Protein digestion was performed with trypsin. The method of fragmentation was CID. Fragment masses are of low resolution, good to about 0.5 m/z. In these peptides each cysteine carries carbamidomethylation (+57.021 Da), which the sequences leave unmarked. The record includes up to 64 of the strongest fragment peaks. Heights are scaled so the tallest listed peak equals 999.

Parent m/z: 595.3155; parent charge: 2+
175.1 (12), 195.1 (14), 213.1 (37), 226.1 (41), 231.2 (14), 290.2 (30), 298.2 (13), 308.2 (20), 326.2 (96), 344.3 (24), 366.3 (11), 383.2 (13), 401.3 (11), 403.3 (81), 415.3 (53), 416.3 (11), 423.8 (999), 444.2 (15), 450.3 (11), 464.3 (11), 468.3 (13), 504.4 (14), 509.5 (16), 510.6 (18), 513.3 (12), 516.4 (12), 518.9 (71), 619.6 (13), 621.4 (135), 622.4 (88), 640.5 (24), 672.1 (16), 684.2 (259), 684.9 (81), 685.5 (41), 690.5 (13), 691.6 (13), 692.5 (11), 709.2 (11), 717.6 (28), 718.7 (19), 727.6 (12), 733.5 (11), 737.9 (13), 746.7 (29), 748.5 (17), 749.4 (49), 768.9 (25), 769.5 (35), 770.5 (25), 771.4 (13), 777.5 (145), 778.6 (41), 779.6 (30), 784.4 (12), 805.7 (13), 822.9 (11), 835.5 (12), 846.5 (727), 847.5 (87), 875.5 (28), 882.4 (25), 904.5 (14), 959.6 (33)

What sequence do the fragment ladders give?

With m/z 595.3155 and charge 2+, the precursor has a neutral mass of 1188.616 Da.

y series, reading in from the C-terminus, initial value water plus a proton (19.018):
y2 290.2: +271.2 = perhaps D + R (order unknown)
y3 403.3: +113.1 = L/I
y5 621.4: +218.1 = perhaps A + F, or A + M(+15.99), or M + S (order unknown)
y6 749.4: +128.0 = K/Q
y7 846.5: +97.1 = P
y8 959.6: +113.1 = L/I
From the last y ion to the intact peptide (MH+): 230.0 = perhaps D + D, or E + T, or M + V (order unknown)

In the b series, reading runs from the N-terminus and begins at a proton (1.007):
b? 344.3: +343.3 = a gap, not read here
b? 640.5: +296.2 = a gap, not read here

Given the precursor mass, the b ion at 640.5 and the y ion at 621.4 break bonds that are 71.3 apart: A
Given the precursor mass, the b ion at 640.5 and the y ion at 403.3 break bonds that are 146.8 apart: F

Reading, N- to C-terminus: <gap 230.0>LP(K/Q)AFL<gap 271.2> (unresolved stretches are given as masses). L stands for leucine or isoleucine, which have the same mass.

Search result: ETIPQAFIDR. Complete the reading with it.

230.0 = ET (calculated 230.090)
271.2 = DR (calculated 271.128)
Whole peptide: calculated 1188.614 Da, measured 1188.616.

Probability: 0.99
Identified fragments: 213.1 (b2-H2O), 290.2 (y2), 326.2 (b3-H2O), 344.3 (b3), 403.3 (y3), 423.8 (y7++), 621.4 (y5), 640.5 (b6), 749.4 (y6), 769.5 (b7-H2O), 846.5 (y7), 847.5 (y7 isotope), 882.4 (b8-H2O), 959.6 (y8)